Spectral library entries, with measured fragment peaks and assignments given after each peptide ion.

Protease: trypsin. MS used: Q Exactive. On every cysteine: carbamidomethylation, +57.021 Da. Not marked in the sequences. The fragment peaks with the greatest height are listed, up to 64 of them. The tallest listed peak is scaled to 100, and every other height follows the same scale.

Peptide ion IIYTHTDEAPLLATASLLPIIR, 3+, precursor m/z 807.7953
155.080 -> 4 <AT-H2O internal>
173.091 -> 7 <AT internal>
175.117 -> 26 <y(1)>
183.148 -> 24 <PL-CO internal>
199.179 -> 21 <a(2)>
211.142 -> 28 <PL internal>
215.138 -> 6
227.173 -> 11 <b(2)>
242.111 -> 4
243.133 -> 6
254.148 -> 5
268.164 -> 7
324.226 -> 20 <PLL internal>
481.311 -> 11 <y(4)-NH3>
498.336 -> 100 <y(4)>
514.733 -> 6
522.749 -> 8 <b(9)++>
571.274 -> 30 <b(10)++>
611.421 -> 75 <y(5)>
627.820 -> 10 <b(11)++>
628.320 -> 19
724.500 -> 38 <y(6)>
755.387 -> 7
811.534 -> 93 <y(7)>
818.317 -> 8
819.331 -> 7
882.565 -> 42 <y(8)>
931.407 -> 7
973.475 -> 8
974.439 -> 7
983.622 -> 39 <y(9)>
1026.486 -> 8 <b(9)-H2O>
1028.470 -> 7
1037.655 -> 10
1044.487 -> 83 <b(9)>
1054.656 -> 27 <y(10)>
1254.633 -> 62 <b(11)>
Est. probability: 99%

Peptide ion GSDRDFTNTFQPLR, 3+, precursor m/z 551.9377
159.091 -> 6
171.076 -> 6
173.127 -> 10
175.118 -> 48 <y(1)>
176.106 -> 14
183.112 -> 10
183.148 -> 9
185.163 -> 11
187.085 -> 19
199.179 -> 17
200.138 -> 13
201.122 -> 47
204.134 -> 10
215.138 -> 6
216.097 -> 12
221.127 -> 25
228.133 -> 13
229.116 -> 27
230.129 -> 29
240.132 -> 6
258.122 -> 40
271.175 -> 6 <y(2)-NH3>
288.202 -> 10 <y(2)>
318.146 -> 14
328.184 -> 13
368.227 -> 15 <y(3)-NH3>
385.253 -> 100 <y(3)>
433.218 -> 5
489.206 -> 6 <b(9)-NH3++>
495.303 -> 14 <y(4)-H2O>
496.288 -> 30 <y(4)-NH3>
513.311 -> 65 <y(4)>
531.214 -> 18 <b(5)>
545.300 -> 10
547.256 -> 5
548.741 -> 6
633.349 -> 6
659.342 -> 30
660.370 -> 60 <y(5)>
678.283 -> 17 <b(6)>
733.340 -> 11
734.404 -> 31
751.337 -> 6 <a(7)>
761.312 -> 10 <b(7)-H2O>
761.428 -> 16 <y(6)>
772.427 -> 10
773.428 -> 24
779.331 -> 15 <b(7)>
847.488 -> 40
849.371 -> 6
854.418 -> 28
855.411 -> 5
872.489 -> 12
873.503 -> 19
874.490 -> 16
875.475 -> 29 <y(7)>
876.467 -> 11
893.360 -> 18 <b(8)>
894.375 -> 12
955.458 -> 18
966.419 -> 10 <a(9)>
987.520 -> 10
988.528 -> 12
994.416 -> 11 <b(9)>
Est. probability: 99%